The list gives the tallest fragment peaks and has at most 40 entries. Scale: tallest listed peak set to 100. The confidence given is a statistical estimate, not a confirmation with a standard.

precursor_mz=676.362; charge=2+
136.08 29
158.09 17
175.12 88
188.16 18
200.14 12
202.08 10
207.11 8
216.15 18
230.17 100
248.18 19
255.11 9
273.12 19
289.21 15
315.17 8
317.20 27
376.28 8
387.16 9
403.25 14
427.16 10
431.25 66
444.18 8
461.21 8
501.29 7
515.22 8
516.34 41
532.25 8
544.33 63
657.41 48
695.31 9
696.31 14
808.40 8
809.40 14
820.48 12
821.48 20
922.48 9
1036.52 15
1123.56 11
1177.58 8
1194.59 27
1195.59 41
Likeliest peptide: [+229.1629]-SNILYAGNDR
Estimated confidence: almost certain
PTMs: a TMT 6/10/11-plex tag on the N-terminus
Calculated mass: 1350.7095 Da
Matched intensity: 68%
Cleavages seen: 7 of 9
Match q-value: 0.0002
From protein: IgLON family member 5 (Iglon5, A0ABK0LA63)
Observed mass: 1350.709 Da
Order taken from the database: G7-D9
Labelled peaks:
136.08 29 immonium Y
158.09 17 y_1-NH3
175.12 88 y_1
188.16 18 ?
200.14 12 ?
202.08 10 ?
207.11 8 ?
216.15 18 ?
230.17 100 cleaved tag
248.18 19 ?
255.11 9 ?
273.12 19 y_2-NH3
289.21 15 a_1
315.17 8 ?
317.20 27 b_1
376.28 8 ?
387.16 9 y_3-NH3
403.25 14 a_2
427.16 10 ?
431.25 66 b_2
444.18 8 y_4-NH3
461.21 8 y_4
501.29 7 ?
515.22 8 y_5-NH3
516.34 41 a_3
532.25 8 y_5
544.33 63 b_3
657.41 48 b_4
695.31 9 y_6
696.31 14 ?
808.40 8 y_7
809.40 14 ?
820.48 12 b_5
821.48 20 ?
922.48 9 ?
1036.52 15 ?
1123.56 11 ?
1177.58 8 ?
1194.59 27 ?
1195.59 41 ?

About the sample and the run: In terms of species, the sample is from Rattus norvegicus. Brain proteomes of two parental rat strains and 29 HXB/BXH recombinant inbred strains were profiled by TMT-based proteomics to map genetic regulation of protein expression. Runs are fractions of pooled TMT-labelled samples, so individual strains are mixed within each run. Sample details: material: whole brain. Digestion: trypsin. Tandem mass spectra were obtained on Orbitrap Fusion by means of HCD fragmentation.